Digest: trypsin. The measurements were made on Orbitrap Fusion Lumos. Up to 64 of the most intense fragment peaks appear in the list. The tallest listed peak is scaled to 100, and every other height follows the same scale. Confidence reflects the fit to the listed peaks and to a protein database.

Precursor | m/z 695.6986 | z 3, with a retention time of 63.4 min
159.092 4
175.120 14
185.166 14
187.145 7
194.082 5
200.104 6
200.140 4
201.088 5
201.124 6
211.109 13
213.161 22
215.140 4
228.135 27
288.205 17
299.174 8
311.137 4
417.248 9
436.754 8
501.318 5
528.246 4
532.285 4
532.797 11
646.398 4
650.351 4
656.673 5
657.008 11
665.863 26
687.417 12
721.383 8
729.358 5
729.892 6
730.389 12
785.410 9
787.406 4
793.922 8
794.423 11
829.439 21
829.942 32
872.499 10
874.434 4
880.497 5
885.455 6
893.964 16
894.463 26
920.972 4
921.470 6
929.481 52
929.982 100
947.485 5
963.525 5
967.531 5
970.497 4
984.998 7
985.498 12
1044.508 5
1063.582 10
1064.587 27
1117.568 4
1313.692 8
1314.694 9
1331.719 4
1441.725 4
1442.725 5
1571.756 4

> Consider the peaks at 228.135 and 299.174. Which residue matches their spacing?
Gap 71.039: alanine (A), residue mass 71.037.

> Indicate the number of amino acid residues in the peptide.
It contains 18 residues.

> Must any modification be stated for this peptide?
The answer is no.

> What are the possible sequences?
VQAEAQQPVFDALRDELR - 99%

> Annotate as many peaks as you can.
[(175.120, "y1 +R"), (288.205, "y2 +L"), (417.248, "y3 +E"), (872.499, "y7"), (436.754, "y7^2"), (665.863, "y11^2"), (729.892, "y12^2 +Q"), (793.922, "y13^2 +Q"), (829.439, "y14^2 +A"), (893.964, "y15^2 +E"), (929.481, "y16^2 +A"), (228.135, "b2 +VQ"), (299.174, "b3 +A"), (970.497, "y8-17"), (1117.568, "y9-17"), (1313.692, "y11-17"), (721.383, "y12-17^2"), (785.410, "y13-17^2"), (885.455, "y15-17^2"), (920.972, "y16-17^2"), (984.998, "y17-17^2"), (211.109, "b2-17"), (947.485, "b17-17^2"), (200.140, "a2"), (200.104, "int. QA"), (201.088, "int. AE"), (794.423, "y13^2 isotope"), (829.942, "y14^2 isotope"), (894.463, "y15^2 isotope"), (921.470, "y16-17^2 isotope"), (929.982, "y16^2 isotope"), (985.498, "y17-17^2 isotope"), (1314.694, "y11-17 isotope")]

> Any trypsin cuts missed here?
The number of missed sites is 1: after R14.

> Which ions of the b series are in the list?
b2 and b3.

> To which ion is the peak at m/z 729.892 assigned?
The ion at m/z 729.892 is y12^2, corresponding to the last 12 residues (QPVFDALRDELR), charge 2+.

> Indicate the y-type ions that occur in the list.
y1, y2, y3, y7, y11, y12, y13, y14, y15 and y16.